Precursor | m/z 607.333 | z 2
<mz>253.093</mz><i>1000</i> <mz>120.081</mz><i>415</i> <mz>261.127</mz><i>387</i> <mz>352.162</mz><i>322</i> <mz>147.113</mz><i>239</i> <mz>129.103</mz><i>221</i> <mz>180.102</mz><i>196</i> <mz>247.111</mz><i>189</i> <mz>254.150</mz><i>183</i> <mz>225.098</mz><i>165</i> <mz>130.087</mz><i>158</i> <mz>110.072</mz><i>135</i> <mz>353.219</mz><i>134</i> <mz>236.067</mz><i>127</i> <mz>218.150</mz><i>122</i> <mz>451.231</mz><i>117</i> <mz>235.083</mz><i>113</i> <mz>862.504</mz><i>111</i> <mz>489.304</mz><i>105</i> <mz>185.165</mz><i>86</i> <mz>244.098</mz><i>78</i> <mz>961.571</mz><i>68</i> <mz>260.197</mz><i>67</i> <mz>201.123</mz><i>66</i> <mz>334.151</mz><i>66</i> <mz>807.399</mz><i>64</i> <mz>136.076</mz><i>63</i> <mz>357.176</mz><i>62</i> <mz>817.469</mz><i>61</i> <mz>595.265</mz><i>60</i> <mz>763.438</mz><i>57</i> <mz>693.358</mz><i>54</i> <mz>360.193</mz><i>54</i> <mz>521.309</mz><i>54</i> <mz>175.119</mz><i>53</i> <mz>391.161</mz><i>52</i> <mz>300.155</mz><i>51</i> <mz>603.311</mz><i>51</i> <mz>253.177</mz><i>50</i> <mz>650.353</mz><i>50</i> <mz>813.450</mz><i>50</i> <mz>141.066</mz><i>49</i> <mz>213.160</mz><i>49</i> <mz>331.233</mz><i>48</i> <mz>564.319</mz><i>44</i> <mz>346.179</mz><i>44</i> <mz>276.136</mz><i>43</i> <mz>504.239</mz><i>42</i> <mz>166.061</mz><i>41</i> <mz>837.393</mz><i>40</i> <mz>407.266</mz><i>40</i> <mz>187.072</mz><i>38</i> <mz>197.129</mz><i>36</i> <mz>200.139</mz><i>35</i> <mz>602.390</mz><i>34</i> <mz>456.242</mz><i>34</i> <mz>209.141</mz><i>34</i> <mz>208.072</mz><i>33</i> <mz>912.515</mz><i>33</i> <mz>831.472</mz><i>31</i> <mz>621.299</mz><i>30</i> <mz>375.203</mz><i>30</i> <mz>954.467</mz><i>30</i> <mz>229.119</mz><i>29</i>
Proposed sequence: DHVVIENFIK
Conf.: 0.99
Theoretical neutral mass: 1212.6503 Da
Bond coverage: 8 of 9
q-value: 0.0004
Source protein: SFRICE_014130 (LOC118280960, A0A2H1WE80)
Protein positions: 452-461
Organism: Spodoptera frugiperda
Precursor neutral mass: 1212.651 Da
Peaks accounted for: 110.072 immonium H, 120.081 immonium F, 129.103 y1-H2O, 130.087 y1-NH3, 147.113 y1, 185.165 VI-CO internal, 213.160 VI internal, 225.098 a2, 235.083 b2-H2O, 253.093 b2, 260.197 y2, 334.151 b3-H2O, 352.162 b3, 357.176 IEN internal, 375.203 NFI internal, 391.161 ENF internal, 407.266 y3, 451.231 b4, 521.309 y4, 564.319 b5, 650.353 y5, 693.358 b6, 763.438 y6, 807.399 b7, 862.504 y7, 954.467 b8, 961.571 y8

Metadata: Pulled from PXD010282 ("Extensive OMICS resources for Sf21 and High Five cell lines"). Species listed for the study: Spodoptera frugiperda and Trichoplusia ni. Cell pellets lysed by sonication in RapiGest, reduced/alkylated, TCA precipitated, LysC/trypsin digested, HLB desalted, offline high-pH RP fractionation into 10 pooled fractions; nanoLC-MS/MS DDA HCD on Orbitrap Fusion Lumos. Sample conditions: strain: Sf21; material: cells; extract: tryptic peptides, high pH reversed-phase prefractionated; method: MaxQuant Andromeda peak list, HCD FTMS. The peptides result from digestion with trypsin. The software merged each recognised isotope cluster into one peak at charge 1.